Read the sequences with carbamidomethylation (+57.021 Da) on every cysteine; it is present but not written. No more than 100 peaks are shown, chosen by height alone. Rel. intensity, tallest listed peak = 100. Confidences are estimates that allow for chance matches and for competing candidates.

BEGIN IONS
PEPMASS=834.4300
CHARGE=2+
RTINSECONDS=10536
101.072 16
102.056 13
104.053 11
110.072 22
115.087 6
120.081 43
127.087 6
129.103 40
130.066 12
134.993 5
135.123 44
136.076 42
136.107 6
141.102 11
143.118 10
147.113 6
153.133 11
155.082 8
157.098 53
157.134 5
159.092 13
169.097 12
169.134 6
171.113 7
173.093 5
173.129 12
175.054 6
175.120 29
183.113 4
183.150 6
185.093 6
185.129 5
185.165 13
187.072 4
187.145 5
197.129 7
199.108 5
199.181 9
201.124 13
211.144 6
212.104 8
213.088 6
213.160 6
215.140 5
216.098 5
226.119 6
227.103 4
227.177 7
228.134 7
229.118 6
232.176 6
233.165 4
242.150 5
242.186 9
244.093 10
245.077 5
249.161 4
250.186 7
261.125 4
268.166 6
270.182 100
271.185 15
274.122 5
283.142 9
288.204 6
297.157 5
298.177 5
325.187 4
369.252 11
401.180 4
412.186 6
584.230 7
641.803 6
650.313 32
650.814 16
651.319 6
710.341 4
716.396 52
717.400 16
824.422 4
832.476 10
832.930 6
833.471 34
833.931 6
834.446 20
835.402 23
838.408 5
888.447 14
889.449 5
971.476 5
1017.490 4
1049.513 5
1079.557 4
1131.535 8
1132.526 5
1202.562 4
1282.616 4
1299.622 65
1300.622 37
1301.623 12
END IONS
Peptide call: [+43.0058]-LLVPANEGDPTETLR (probable, 90%)
Formula: C71H118N20O26
Monoisotopic mass: 1666.8526 Da
Error: -4.3 ppm
Bonds covered: 10 of 14
Species: Homo sapiens
Neutral mass: 1666.845 Da
Identified fragments: 175.120 [y1] | 288.204 [y2] | 716.396 [y6] | 888.447 [y8] | 1017.490 [y9] | 1131.535 [y10] | 1202.562 [y11] | 1299.622 [y12] | 650.313 [y12²⁺] | 157.098 [b1] | 270.182 [b2] | 369.252 [b3] | 641.803 [y12-NH3²⁺] | 129.103 [a1] | 242.186 [a2] | 141.102 [internal PA-CO] | 169.097 [internal PA] | 169.134 [internal VP-CO] | 171.113 [internal PT-CO] | 185.093 [internal DP-CO] | 185.165 [internal LV-CO] | 187.072 [internal EG] | 187.145 [internal TL-CO] | 197.129 [internal VP] | 199.108 [internal PT] | 213.088 [internal DP] | 213.160 [internal LV] | 215.140 [internal TL] | 216.098 [internal NE-CO] | 244.093 [internal NE] | 268.166 [internal VPA] | 283.142 [internal PAN] | 412.186 [internal PANE] | 584.230 [internal PANEGD] | 102.056 [imm(E)] | 271.185 [b2+i] | 650.814 [y12²⁺+i] | 651.319 [y12²⁺+2i] | 717.400 [y6+i] | 889.449 [y8+i] | 1300.622 [y12+i] | 1301.623 [y12+2i]

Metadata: Species: Homo sapiens. Proteins were subjected to digestion with trypsin. Peptide fragmentation: HCD.